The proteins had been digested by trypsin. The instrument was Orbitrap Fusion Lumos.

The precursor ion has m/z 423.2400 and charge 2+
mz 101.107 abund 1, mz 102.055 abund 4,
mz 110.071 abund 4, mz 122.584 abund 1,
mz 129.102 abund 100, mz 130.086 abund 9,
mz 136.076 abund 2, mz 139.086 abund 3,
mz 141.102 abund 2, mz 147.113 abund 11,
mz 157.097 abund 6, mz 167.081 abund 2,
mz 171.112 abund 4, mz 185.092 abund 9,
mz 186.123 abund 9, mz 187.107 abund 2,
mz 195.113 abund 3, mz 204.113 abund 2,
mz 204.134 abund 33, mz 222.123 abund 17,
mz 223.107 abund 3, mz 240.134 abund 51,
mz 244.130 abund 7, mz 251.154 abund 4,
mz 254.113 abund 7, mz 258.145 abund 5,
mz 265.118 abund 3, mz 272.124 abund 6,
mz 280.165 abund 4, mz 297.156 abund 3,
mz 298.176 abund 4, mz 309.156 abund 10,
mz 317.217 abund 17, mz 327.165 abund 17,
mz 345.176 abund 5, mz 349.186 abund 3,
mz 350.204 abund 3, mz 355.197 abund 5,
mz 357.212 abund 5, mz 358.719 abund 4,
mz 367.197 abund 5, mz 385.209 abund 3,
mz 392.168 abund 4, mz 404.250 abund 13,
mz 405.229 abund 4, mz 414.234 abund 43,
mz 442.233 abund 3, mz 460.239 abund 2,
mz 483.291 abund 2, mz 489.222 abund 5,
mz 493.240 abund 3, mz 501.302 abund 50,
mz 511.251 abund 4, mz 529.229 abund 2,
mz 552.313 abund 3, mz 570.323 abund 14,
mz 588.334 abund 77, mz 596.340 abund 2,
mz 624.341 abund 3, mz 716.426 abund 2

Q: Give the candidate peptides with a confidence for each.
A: EKSPSLGK 99%

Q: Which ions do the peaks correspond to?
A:
* 129.10 = y(1)-18
* 588.33 = y(6)
* 240.13 = b(2)-18
* 501.30 = y(5)
* 414.23 = precursor-18^2+
* 204.13 = y(2)
* 327.17 = b(3)-18
* 317.22 = y(3)
* 570.32 = y(6)-18
* 404.25 = y(4)
* 147.11 = y(1)
* 186.12 = y(2)-18
* 130.09 = y(1)-17
* 185.09 = internal SP
* 254.11 = internal SPS-18
* 272.12 = internal SPS
* 157.10 = internal SP-28
* 345.18 = b(3)
* 258.15 = b(2)
* 355.20 = internal PSLG
* 280.17 = internal PSL-18
* 511.25 = b(5)-18
* 251.15 = y(5)^2+
* 298.18 = internal PSL
* 358.72 = y(7)^2+
* 102.06 = a(1)
* 171.11 = internal LG
* 350.20 = y(7)-17^2+
* 385.21 = internal SPSL
* 442.23 = b(4)
* 167.08 = internal SP-18
* 716.43 = y(7)
* 483.29 = y(5)-18
* 187.11 = y(2)-17
* 101.11 = immonium K

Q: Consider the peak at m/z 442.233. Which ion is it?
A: The identity of the m/z 442.233 peak is b(4): the first 4 residues (EKSP), charge 1+.

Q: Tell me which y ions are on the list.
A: y1, y2, y3, y4, y5, y6 and y7.

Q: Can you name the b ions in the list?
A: b2, b3 and b4.